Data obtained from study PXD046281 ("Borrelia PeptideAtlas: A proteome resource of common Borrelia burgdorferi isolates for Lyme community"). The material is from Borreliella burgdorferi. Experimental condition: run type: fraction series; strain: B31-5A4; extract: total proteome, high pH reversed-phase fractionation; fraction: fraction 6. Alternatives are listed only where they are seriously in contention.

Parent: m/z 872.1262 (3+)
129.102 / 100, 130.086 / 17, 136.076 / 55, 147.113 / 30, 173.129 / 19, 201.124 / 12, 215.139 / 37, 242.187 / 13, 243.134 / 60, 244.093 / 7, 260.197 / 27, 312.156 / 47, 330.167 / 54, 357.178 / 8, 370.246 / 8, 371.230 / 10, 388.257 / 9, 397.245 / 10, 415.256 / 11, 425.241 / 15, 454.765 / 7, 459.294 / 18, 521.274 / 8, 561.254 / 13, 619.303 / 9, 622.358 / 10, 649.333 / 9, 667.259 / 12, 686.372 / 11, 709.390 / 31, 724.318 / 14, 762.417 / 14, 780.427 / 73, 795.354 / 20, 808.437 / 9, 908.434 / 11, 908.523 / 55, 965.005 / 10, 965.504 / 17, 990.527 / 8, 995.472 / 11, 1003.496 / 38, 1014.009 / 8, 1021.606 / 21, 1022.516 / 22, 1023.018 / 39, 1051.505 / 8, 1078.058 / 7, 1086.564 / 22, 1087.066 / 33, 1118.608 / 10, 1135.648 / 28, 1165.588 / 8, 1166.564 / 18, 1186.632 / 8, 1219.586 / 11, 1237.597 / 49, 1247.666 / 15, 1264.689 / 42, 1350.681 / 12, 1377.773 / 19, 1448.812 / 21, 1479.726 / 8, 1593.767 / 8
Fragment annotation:
ion	m/z
y1-H2O	129.102
y1-NH3	130.086
immonium Y	136.076
y1	147.113
internal-SI-CO	173.129
internal-SI	201.124
a2	215.139
y2-H2O	242.187
b2	243.134
internal-EN	244.093
y2	260.197
b3-H2O	312.156
b3	330.167
internal-IEN	357.178
y3-H2O	370.246
y3-NH3	371.230
y3	388.257
b4-H2O	425.241
y8²⁺	454.765
y4	459.294
b11²⁺	619.303
y5	622.358
b6	686.372
y6	709.390
y7-H2O	762.417
y7	780.427
y8	908.523
y17²⁺	965.005
y17²⁺ iso1	965.504
b9	1003.496
y18-NH3²⁺	1014.009
y9	1021.606
y18²⁺	1022.516
y18²⁺ iso1	1023.018
y19-NH3²⁺	1078.058
y19²⁺	1086.564
y19²⁺ iso1	1087.066
y10	1135.648
b10	1166.564
y21²⁺	1186.632
b11-H2O	1219.586
b11	1237.597
y11-NH3	1247.666
y11	1264.689
b12	1350.681
y12	1377.773
y13	1448.812
b13	1479.726
b14	1593.767
Match: LESIKN[+0.9840]STEYAIENLKASYAQIK (99%)
Theoretical neutral mass: 2613.3538 Da
Mass error: +1.1 ppm
Intensity explained: 88%
Bond coverage: 19 of 22
Residues whose order the peaks leave open: L1-E2, S7-E9